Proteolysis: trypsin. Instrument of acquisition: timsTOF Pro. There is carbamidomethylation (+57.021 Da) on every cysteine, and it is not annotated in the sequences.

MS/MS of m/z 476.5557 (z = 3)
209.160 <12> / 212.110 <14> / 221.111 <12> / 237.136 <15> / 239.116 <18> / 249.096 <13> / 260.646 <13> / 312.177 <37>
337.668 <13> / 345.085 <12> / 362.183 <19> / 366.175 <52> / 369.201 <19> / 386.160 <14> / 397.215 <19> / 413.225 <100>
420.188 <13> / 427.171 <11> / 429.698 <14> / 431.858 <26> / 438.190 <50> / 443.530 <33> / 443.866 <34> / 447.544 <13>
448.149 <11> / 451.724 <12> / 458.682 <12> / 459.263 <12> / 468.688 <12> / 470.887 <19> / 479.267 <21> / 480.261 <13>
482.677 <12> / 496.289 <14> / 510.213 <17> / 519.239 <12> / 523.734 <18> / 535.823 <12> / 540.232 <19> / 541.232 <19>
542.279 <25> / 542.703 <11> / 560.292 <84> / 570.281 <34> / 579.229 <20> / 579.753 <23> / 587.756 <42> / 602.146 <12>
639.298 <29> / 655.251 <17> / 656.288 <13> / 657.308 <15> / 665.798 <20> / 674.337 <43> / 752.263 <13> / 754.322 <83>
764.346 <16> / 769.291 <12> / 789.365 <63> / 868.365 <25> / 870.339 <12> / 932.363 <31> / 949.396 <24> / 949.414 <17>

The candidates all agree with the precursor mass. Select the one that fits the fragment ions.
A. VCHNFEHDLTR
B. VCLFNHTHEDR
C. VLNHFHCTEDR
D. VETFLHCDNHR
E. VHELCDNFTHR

E
Matched ions (b and y): 0 for A, 1 for B, 0 for C, 1 for D and 13 for E.

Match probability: 0.99
Annotation: 312.177: y2, 413.225: y3, 560.292: y4, 674.337: y5, 337.668: y5++, 789.365: y6, 949.396: y7, 443.530: y10+++, 237.136: b2, 366.175: b3, 479.267: b4, 639.298: b5, 754.322: b6, 868.365: b7, 542.279: y4-H2O, 657.308: y5-NH3, 932.363: y7-NH3, 587.756: y9-NH3++, 656.288: y10-NH3++, 470.887: prec-NH3+++, 239.116: internal TH, 443.866: y10+++ isotope